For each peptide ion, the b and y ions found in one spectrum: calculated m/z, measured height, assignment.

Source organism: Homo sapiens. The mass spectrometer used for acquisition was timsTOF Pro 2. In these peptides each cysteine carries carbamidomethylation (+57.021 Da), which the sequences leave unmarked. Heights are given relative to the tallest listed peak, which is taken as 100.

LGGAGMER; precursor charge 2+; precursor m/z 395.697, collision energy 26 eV
[435.202,32] (y3)
[492.223,49] (y4)
[563.261,35] (y5)
[620.282,90] (y6)
[677.304,100] (y7)

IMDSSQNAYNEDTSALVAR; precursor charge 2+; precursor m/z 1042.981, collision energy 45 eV
[458.309,60] (y4)
[534.223,70] (b5)
[616.378,45] (y6)
[776.324,100] (b7)
[832.452,26] (y8)
[847.361,43] (b8)
[961.495,64] (y9)
[1010.425,82] (b9)
[1423.681,69] (y13)

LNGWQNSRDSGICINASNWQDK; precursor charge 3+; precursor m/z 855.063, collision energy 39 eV
[690.321,17] (y5)
[703.330,17] (y12++)
[746.846,4] (y13++)
[801.378,80] (b14++)
[804.360,50] (y14++)
[848.390,18] (y7)
[858.400,11] (b15++)
[882.410,71] (y15++)
[925.926,90] (y16++)
[956.470,4] (b8)
[962.433,68] (y8)
[982.948,68] (y17++)
[994.456,27] (b18++)
[1046.977,11] (y18++)
[1075.517,26] (y9)
[1087.495,21] (b19++)
[1140.016,100] (y19++)
[1151.525,44] (b20++)
[1168.527,77] (y20++)
[1209.038,19] (b21++)
[1215.550,9] (b11)
[1225.549,51] (y21++)
[1235.547,24] (y10)

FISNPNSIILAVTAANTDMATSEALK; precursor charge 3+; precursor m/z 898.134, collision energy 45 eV
[261.160,14] (b2)
[331.234,22] (y3)
[348.192,17] (b3)
[460.277,36] (y4)
[462.235,46] (b4)
[533.758,44] (y10++)
[547.309,22] (y5)
[559.287,21] (b5)
[648.356,16] (y6)
[673.330,33] (b6)
[712.340,35] (y14++)
[719.393,14] (y7)
[760.362,22] (b7)
[850.434,29] (y8)
[873.446,32] (b8)
[910.477,18] (y18++)
[965.461,100] (y9)
[986.531,26] (b9)
[1066.509,24] (y10)
[1099.615,15] (b10)
[1170.652,25] (b11)
[1173.104,22] (y23++)
[1180.551,35] (y11)
[1251.589,19] (y12)
[1269.720,16] (b12)
[1322.626,26] (y13)
[1423.673,24] (y14)
[1441.805,11] (b14)
[1522.742,20] (y15)